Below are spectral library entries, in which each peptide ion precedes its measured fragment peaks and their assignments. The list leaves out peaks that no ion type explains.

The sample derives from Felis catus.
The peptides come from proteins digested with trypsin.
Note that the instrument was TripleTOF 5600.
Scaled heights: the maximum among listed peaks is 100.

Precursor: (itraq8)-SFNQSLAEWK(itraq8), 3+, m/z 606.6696
159.09 33 Imm-W
305.21 19 cleaved tag
392.24 42 b1
451.32 100 y1
511.32 9 a2
521.30 15 b2-H2O
539.30 28 b2
637.40 33 y2
653.35 45 b3
766.44 11 y3
781.41 25 b4
840.45 7 a5
850.44 40 b5-H2O
851.42 6 b5-NH3
868.44 28 b5
981.53 6 b6
Match probability: 0.99

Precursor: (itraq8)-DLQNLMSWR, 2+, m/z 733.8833
159.09 4 Imm-W
175.12 12 y1
305.21 5 cleaved tag
420.24 28 b1
533.32 3 b2
633.38 3 a3
661.38 4 b3
692.35 4 y5
725.38 3 p-NH3²⁺
775.43 5 b4
806.41 3 y6
934.45 4 y7
1047.55 23 y8
1106.58 3 b7
1466.77 100 p
Match probability: 0.99

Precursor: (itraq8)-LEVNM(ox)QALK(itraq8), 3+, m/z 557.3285
101.07 4 Imm-Q
214.12 5 VN internal
262.09 9 NM(ox) internal
276.10 6 M(ox)Q internal
305.21 20 cleaved tag
390.30 9 a1
418.30 60 b1
451.32 72 y1
519.35 11 a2
547.34 100 b2
564.40 54 y2
618.41 10 a3
628.39 3 b3-H2O
635.44 22 y3
646.41 41 b3
732.45 4 a4
746.46 6 y4-NH3
760.45 58 b4
843.49 24 b5-CH4SO
889.48 4 b5-H2O
907.48 5 b5
971.55 4 b6-CH4SO
Match probability: 0.99